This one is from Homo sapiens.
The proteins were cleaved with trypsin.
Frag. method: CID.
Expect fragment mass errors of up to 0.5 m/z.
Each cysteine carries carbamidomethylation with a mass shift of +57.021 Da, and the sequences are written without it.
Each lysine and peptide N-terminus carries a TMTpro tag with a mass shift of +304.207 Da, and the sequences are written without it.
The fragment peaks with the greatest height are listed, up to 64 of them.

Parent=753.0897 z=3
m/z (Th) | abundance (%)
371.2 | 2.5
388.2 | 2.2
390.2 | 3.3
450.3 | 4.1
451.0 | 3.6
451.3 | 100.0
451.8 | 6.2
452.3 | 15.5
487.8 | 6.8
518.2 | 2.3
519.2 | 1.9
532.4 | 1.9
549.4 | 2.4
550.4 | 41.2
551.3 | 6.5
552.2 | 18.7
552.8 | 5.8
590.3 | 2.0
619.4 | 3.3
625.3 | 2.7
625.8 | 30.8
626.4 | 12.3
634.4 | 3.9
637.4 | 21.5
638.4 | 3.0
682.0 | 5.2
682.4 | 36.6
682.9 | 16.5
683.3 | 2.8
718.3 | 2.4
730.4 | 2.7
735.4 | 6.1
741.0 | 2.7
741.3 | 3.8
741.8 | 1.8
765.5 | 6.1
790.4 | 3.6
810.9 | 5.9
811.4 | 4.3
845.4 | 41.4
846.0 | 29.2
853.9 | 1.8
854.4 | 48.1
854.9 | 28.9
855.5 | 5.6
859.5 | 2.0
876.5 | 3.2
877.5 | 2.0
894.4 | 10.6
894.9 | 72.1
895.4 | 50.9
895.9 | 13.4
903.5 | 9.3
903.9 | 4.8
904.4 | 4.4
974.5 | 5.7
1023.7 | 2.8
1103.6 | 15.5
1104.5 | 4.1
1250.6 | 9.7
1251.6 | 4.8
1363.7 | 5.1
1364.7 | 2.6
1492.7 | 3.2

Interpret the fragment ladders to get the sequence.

Neutral mass 2256.247 Da (precursor m/z 753.0897, 3+).

From a start of water plus a proton (19.018), the y ions read from the C-terminal end:
y1 451.3: +432.3 = K(+304.21)
y2 550.4: +99.1 = V
y3 637.4: +87.0 = S
y4 765.5: +128.1 = Q
y5 894.4: +128.9 = E
Mass difference, last y ion to MH+: 1362.9 = an open gap

b series | from N-terminus | start H+ (1.007):
b? 790.4: +789.4 = an open gap
b? 903.5: +113.1 = L/I
b? 974.5: +71.0 = A
b? 1103.6: +129.1 = E
b? 1250.6: +147.0 = F
b? 1363.7: +113.1 = L/I
b? 1492.7: +129.0 = E

Together the steps give <gap 789.4>LAEFLEQSVK, with each open stretch written as its mass. Each L may be isoleucine.

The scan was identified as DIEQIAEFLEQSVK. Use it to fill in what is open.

789.4: (tmtpro)-DIEQ, 789.419 by calculation
The whole peptide comes to 2256.250 Da, against 2256.247 measured.

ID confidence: 99%
Ions assigned: {"451.3": "y1", "894.9": "b13-18^2", "854.4": "b12^2", "845.4": "b12-18^2", "550.4": "y2", "682.4": "b9^2", "625.8": "b8^2", "637.4": "y3", "552.2": "b7^2", "1103.6": "b7", "894.4": "y5", "1250.6": "b8", "903.5": "b5", "551.3": "y2+i", "765.5": "y4", "810.9": "b11^2", "974.5": "b6", "1363.7": "b9", "903.9": "b13^2", "1251.6": "b8+i", "1104.5": "b7+i", "634.4": "a3", "790.4": "b4", "619.4": "y3-18", "876.5": "y5-18", "1492.7": "b10", "638.4": "y3+i", "1364.7": "b9+i", "532.4": "y2-18"}